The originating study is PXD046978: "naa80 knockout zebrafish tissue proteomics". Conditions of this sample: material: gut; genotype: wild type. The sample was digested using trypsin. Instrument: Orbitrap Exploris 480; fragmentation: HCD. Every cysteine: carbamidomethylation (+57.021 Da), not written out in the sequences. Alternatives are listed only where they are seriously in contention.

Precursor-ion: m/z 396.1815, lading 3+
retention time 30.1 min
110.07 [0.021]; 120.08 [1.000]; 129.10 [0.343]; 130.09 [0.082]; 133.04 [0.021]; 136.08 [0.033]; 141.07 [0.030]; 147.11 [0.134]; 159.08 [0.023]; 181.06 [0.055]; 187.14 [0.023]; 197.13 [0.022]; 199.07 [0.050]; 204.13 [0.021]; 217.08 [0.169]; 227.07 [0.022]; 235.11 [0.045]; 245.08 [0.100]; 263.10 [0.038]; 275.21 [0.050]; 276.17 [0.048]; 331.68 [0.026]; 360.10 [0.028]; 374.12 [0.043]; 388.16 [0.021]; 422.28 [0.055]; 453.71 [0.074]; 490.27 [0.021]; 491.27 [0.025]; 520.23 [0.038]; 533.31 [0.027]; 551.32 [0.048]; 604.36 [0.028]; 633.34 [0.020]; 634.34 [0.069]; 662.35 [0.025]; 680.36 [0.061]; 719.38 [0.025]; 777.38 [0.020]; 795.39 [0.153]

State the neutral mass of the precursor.
It is 1185.523 Da, since (m/z − 1.00728) × 3 gives that value.

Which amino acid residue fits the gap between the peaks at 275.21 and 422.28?
The gap amounts to 147.07; the matching residue is phenylalanine (F) at residue mass 147.07.

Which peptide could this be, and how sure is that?
FDEDEEFKK, very high

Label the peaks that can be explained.
immonium F 120.08
y1-H2O 129.10
y1-NH3 130.09
y1 147.11
internal-DE-CO 217.08
internal-DE-H2O 227.07
a2 235.11
internal-DE 245.08
b2 263.10
y2 275.21
internal-FK 276.17
y5-H2O++ 331.68
internal-DED 360.10
internal-EDE 374.12
y3 422.28
y7-H2O++ 453.71
y8++ 520.23
y4-H2O 533.31
y4 551.32
y5-H2O 662.35
y5 680.36
y6-H2O 777.38
y6 795.39